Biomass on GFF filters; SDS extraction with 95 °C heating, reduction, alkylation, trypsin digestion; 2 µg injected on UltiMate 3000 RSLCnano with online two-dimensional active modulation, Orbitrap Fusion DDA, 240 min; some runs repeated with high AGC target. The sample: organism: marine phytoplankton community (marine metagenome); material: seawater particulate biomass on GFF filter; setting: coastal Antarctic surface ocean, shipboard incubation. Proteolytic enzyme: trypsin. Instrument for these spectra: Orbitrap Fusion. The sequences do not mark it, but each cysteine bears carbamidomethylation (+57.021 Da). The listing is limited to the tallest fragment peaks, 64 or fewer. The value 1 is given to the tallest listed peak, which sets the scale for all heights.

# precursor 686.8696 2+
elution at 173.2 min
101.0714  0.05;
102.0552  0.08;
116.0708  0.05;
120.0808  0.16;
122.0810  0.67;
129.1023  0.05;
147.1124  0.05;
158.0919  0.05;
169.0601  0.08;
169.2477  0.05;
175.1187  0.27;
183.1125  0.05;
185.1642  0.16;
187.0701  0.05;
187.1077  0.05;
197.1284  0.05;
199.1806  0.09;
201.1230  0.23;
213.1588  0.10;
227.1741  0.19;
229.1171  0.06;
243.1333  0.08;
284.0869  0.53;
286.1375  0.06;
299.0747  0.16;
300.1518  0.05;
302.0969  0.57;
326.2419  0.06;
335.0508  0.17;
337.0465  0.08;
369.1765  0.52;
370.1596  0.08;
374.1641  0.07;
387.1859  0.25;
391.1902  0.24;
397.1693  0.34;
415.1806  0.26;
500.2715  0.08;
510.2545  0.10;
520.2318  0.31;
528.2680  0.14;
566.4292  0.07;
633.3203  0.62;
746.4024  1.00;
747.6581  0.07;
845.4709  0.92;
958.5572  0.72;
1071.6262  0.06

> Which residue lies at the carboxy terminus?
That is arginine (R).

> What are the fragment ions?
102.0552 [a1]; 158.0919 [y1-NH3]; 169.0601 [b2-H2O]; 175.1187 [y1]; 185.1642 [int(LV-CO)]; 187.0701 [b2]; 199.1806 [int(IL-CO)]; 201.1230 [int(DI-CO)]; 213.1588 [int(LV)]; 227.1741 [int(IL)]; 229.1171 [int(DI)]; 243.1333 [int(LE)]; 284.0869 [b3-H2O]; 286.1375 [int(GDI)]; 302.0969 [b3]; 326.2419 [int(ILV)]; 374.1641 [y3-NH3]; 387.1859 [a4]; 391.1902 [y3]; 397.1693 [b4-H2O]; 415.1806 [b4]; 500.2715 [a5]; 510.2545 [b5-H2O]; 520.2318 [y4]; 528.2680 [b5]; 633.3203 [y5]; 746.4024 [y6]; 845.4709 [y7]; 958.5572 [y8]; 1071.6262 [y9]

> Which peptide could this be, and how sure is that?
EGDILVLLESER (confident)

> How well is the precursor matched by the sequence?
Compared with the calculated m/z (686.8696), the error amounts to +0.1 ppm.

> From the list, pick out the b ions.
b2, b3, b4 and b5.

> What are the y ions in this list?
y1, y3, y4, y5, y6, y7, y8 and y9.

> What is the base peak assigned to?
At m/z 746.4024 the ion is y6, which denotes the last 6 residues (LLESER), charge 1+.